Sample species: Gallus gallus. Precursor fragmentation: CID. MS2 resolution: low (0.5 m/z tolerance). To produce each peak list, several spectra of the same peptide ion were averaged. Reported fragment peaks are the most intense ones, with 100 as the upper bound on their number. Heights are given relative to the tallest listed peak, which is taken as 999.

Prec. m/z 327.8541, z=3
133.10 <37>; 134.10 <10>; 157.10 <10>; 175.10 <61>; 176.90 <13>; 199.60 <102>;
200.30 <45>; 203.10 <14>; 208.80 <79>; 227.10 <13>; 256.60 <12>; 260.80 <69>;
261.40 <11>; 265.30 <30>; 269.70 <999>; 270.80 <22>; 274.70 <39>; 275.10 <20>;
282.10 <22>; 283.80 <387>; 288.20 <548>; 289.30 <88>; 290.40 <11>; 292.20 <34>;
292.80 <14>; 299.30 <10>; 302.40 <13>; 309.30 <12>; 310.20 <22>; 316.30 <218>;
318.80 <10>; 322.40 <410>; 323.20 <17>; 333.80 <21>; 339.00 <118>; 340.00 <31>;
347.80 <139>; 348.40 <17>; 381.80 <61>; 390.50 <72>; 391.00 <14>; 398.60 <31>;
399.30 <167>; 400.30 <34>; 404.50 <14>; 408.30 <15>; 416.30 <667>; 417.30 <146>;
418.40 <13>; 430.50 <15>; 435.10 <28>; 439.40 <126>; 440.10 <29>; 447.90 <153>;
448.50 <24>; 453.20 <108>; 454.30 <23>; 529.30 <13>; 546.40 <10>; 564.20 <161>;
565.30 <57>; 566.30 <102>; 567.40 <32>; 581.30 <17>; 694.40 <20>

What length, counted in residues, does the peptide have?
It has 8 residues.

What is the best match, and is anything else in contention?
SDHLLQIR, confident

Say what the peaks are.
265.30 y4++, 283.80 b5++, 288.20 y2, 347.80 b6++, 399.30 y3-NH3, 400.30 y3-NH3 isotope, 416.30 y3, 417.30 y3 isotope, 447.90 y7++, 453.20 b4, 454.30 b4 isotope, 566.30 b5, 567.40 b5 isotope, 694.40 b6

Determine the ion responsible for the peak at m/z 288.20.
m/z 288.20: y2, the last 2 residues (IR), charge 1+.

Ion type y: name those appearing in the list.
y2, y3, y4 and y7.